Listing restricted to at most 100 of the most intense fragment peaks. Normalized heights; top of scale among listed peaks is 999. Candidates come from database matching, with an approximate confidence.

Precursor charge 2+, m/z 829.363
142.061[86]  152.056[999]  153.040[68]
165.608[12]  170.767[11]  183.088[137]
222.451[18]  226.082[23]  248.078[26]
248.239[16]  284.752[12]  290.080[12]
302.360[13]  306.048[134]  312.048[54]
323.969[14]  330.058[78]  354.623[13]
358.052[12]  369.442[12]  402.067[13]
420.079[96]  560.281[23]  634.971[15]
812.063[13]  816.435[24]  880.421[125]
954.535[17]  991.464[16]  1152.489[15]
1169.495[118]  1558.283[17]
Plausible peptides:
1. SSTGGVC(+57.02)EPFQM(+15.99)DVK (tentative, 60%)
Peak identities:
y7	880.421
y9	1169.495
y8-H2O	991.464
y9-NH3	1152.489

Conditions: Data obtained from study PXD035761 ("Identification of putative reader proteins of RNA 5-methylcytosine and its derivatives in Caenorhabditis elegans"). The sample under study is from Caenorhabditis elegans. Sample conditions: material: whole worm lysate, RNA bait pulldown; time: gravid adult; medium: NGM plates with E. coli HB101. Proteins were proteolysed with trypsin. For these measurements the instrument was Q Exactive. Fragment m/z values are singly charged equivalents where a charge could be assigned, and as recorded otherwise.